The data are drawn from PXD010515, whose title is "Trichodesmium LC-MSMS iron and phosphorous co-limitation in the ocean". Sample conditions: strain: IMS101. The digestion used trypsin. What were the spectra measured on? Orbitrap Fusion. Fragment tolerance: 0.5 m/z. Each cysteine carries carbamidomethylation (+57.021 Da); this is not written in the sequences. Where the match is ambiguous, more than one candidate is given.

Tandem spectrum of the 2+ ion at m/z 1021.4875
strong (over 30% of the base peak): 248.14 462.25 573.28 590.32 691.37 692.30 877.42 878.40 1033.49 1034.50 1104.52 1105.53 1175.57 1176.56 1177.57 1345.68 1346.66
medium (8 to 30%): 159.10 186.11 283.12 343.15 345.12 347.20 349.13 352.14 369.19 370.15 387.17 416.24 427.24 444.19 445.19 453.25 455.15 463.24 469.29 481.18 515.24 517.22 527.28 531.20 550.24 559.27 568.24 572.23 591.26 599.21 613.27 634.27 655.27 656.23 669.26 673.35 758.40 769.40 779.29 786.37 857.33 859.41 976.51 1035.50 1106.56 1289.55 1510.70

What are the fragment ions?
159.10 immonium W, 186.11 b2, 248.14 y2, 283.12 b3-NH3, 347.20 y3, 369.19 b4-H2O, 387.17 b4, 444.19 y4-H2O, 462.25 y4, 463.24 y4 isotope, 517.22 b5-NH3 or y9++, 572.23 y5-H2O, 573.28 y5-NH3, 590.32 y5, 591.26 y5 isotope, 669.26 a6, 673.35 y6-H2O or y13++, 691.37 y6, 692.30 y6 isotope, 859.41 y7-H2O, 877.42 y7, 976.51 y8, 1033.49 y9, 1034.50 y9 isotope, 1104.52 y10, 1105.53 y10 isotope, 1175.57 y11, 1176.56 y11 isotope, 1345.68 y13, 1346.66 y13 isotope

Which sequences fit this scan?
ANNSM[+15.9949]YGLAAGVWTQDVTK, probability 99%